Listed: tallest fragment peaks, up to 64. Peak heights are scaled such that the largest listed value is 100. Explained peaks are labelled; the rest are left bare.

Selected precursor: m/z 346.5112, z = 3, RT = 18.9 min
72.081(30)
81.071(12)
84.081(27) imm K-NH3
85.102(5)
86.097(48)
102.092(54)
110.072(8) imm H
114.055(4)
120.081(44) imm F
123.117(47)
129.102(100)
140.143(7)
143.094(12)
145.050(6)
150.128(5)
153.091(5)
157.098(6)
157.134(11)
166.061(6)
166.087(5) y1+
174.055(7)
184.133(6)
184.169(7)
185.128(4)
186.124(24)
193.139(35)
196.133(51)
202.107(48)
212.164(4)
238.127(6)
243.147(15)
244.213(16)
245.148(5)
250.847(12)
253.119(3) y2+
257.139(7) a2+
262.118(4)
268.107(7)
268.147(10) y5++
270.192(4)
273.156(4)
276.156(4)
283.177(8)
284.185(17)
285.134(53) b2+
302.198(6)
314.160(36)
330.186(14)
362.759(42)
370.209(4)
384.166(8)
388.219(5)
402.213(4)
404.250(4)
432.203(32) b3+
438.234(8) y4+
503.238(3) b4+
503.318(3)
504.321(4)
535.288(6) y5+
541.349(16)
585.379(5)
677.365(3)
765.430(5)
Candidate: FHFAPGKSF [0.99]
Modified residues: none; Elemental formula: C52H68N12O11; Theoretical neutral mass: 1036.5131 Da; Precursor mass error: -1.2 ppm; Bonds covered: 6 of 8; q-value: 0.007; Protein: Endoplasmic reticulum-Golgi intermediate compartment protein 3 (ERGIC3, Q9Y282); Position in protein: 214-222; Precursor neutral mass: 1036.512 Da; Order not fixed by the main ion series: F1-H2, G6-K7

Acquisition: Sample: Homo sapiens. Sample details: material: kidney tumour tissue; clinical group: renal cell carcinoma; extract: HLA class I immunopeptides (W6/32 immunoprecipitation); fraction: 4. Protease: none. Instrument of acquisition: Q Exactive HF.